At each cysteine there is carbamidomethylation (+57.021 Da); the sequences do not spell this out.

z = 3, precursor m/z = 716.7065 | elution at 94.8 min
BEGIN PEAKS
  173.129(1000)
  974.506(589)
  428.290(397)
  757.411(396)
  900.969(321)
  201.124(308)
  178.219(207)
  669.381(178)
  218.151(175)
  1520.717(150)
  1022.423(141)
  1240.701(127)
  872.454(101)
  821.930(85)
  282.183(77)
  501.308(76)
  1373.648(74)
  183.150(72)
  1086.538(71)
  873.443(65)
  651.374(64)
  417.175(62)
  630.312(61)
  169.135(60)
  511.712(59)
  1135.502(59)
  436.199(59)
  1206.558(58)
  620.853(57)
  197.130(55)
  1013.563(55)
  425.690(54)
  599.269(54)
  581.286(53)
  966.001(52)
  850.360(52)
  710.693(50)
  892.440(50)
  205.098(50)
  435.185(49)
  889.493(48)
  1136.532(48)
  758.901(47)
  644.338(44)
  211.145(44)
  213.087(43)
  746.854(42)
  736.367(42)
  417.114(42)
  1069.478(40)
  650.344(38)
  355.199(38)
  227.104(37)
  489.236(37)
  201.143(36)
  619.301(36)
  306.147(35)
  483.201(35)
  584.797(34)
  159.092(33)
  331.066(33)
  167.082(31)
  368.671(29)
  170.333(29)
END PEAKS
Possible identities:
* TVFGTEPDMIRDGSTIPIAK, 0.90
Elemental formula: C94H154N24O31S
Calculated mass: 2147.0933 Da
Precursor error: +2.1 ppm
Matched intensity: 59%
Backbone bonds with an ion: 8 of 19
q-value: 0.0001
Measured neutral mass: 2147.098 Da
Order not shown by the fragments: T1-V2, P7-D8, M9-I16, P17-I18, A19-K20
Fragment matches: 173.129 a2+ | 183.150 int. IP-CO | 201.124 b2+ | 205.098 int. FG | 211.145 int. IP | 213.087 int. PD | 218.151 y2+ | 227.104 int. EP | 282.183 int. PIA | 306.147 int. FGT | 428.290 y4+ | 651.374 y12++ | 710.693 p-H2O+++ | 757.411 y14++ | 821.930 y15++ | 872.454 y16++ | 892.440 y17-NH3++ | 900.969 y17++ | 966.001 b18++ | 974.506 y18++
Likely interfering peptide: IFFHLNAVALGDGGHYTCR, 3+, precursor 716.69. Ions: 436.199 y3+ | 599.269 y4+ | 1013.563 b9+ | 1022.423 y9+ | 1135.502 y10+

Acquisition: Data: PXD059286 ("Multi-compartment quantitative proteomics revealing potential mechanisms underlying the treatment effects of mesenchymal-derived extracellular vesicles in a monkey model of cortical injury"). The sample was taken from Macaca mulatta. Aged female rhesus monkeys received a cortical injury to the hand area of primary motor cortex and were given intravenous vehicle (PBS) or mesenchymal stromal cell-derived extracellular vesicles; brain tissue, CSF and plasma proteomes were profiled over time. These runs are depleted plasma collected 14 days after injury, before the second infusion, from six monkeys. The sample: material: depleted plasma; health: cortical injury of primary motor cortex; time: 14 days after injury (before second infusion). For digestion, trypsin was used. Run on Orbitrap Fusion Lumos, fragmented with HCD.